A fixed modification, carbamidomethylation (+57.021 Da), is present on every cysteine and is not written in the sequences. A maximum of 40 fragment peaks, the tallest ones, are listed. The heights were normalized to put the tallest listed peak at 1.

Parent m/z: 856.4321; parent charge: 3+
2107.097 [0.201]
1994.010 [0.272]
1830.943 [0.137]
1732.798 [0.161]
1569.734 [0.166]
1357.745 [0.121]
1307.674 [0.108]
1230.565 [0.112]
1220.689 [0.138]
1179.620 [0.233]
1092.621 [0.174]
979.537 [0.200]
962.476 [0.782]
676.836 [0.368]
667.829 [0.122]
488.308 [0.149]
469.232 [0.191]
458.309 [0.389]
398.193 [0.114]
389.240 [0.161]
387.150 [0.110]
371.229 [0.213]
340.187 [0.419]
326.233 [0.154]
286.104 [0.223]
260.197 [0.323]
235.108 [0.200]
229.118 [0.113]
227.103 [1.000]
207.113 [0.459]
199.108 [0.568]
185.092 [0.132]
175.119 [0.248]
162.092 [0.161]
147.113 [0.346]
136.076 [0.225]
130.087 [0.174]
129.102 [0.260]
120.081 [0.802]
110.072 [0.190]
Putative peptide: FSPELYAELCHQLTNYLVEIK (0.99)
Mods: only the fixed ones | Molecular formula: C118H179N27O35S | Calculated monoisotopic mass: 2566.2778 Da | Error: -1.3 ppm | Share of listed intensity explained: 66% | Bonds covered: 12 of 20 | Organism: Spodoptera frugiperda | Precursor neutral mass: 2566.274 Da
Interpreted peaks: {"147.11": "y1 +K", "260.20": "y2 +I", "389.24": "y3 +E", "488.31": "y4 +V", "979.54": "y8", "1092.62": "y9 +L", "1220.69": "y10 +Q", "1357.75": "y11 +H", "1830.94": "y15", "1994.01": "y16 +Y", "2107.10": "y17 +L", "235.11": "b2 +FS", "129.10": "y1-H2O", "130.09": "y1-NH3", "371.23": "y3-H2O", "207.11": "a2", "185.09": "int. SP", "199.11": "int. PE-CO", "227.10": "int. PE", "229.12": "int. VE", "340.19": "int. PEL", "110.07": "imm H", "120.08": "imm F", "136.08": "imm Y"}

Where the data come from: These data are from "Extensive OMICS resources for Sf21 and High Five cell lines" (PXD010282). Organisms in this study: Spodoptera frugiperda and Trichoplusia ni. Experimental condition: strain: Sf21; material: cells; extract: tryptic peptides, high pH reversed-phase prefractionated; method: MaxQuant Andromeda peak list, HCD FTMS. Enzymatic digestion was performed using trypsin. Where isotope peaks gave a fragment's charge, it was converted to its singly charged m/z.